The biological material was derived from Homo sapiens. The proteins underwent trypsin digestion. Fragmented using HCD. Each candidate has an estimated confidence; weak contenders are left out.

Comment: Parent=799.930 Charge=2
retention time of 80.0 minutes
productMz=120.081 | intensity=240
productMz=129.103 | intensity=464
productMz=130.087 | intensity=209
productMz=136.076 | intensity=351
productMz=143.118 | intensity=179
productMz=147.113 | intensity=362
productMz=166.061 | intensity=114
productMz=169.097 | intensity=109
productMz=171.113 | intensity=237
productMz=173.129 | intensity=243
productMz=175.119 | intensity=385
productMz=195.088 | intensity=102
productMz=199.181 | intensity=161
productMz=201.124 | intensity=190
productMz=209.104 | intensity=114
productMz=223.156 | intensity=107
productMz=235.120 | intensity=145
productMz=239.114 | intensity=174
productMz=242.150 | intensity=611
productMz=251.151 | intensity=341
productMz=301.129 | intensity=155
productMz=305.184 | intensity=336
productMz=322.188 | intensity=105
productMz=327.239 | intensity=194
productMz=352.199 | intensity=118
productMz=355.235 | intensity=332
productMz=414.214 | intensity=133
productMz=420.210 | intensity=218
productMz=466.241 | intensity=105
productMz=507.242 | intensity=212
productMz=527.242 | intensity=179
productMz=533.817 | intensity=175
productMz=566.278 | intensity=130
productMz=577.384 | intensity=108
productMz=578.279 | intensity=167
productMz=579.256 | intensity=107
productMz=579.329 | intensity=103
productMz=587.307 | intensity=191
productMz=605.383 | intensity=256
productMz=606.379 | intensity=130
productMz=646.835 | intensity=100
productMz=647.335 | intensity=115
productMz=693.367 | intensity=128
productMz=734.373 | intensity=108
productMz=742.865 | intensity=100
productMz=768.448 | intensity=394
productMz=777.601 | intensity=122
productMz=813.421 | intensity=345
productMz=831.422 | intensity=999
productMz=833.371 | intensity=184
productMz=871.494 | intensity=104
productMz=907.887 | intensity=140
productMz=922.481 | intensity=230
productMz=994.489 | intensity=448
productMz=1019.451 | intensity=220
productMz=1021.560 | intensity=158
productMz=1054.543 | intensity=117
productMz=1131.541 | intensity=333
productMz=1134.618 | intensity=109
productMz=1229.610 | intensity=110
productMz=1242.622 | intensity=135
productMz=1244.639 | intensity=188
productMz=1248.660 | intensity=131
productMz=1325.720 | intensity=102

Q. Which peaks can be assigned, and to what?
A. 147.113 [y1], 305.184 [y3], 420.210 [y4], 507.242 [y5], 578.279 [y6], 734.373 [y8], 831.422 [y9], 994.489 [y10], 1131.541 [y11], 566.278 [y11++], 1244.639 [y12], 171.113 [b2], 242.150 [b3], 355.235 [b4], 605.383 [b6], 768.448 [b7], 129.103 [y1-H2O], 130.087 [y1-NH3], 813.421 [y9-H2O], 143.118 [a2], 327.239 [a4], 577.384 [a6], 223.156 [int. LH-CO], 251.151 [int. LH], 301.129 [int. HY], 414.214 [int. LHY], 136.076 [imm(Y)]

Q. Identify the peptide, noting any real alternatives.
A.
1. AVAILHYPGVASN[Deamidated]GTK (secure)

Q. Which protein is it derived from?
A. Cbp/p300-interacting transactivator 1 (CITED1, Q99966), residues 41 to 56.

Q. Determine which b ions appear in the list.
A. b2, b3, b4, b6 and b7.

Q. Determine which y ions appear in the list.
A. y1, y3, y4, y5, y6, y8, y9, y10, y11 and y12.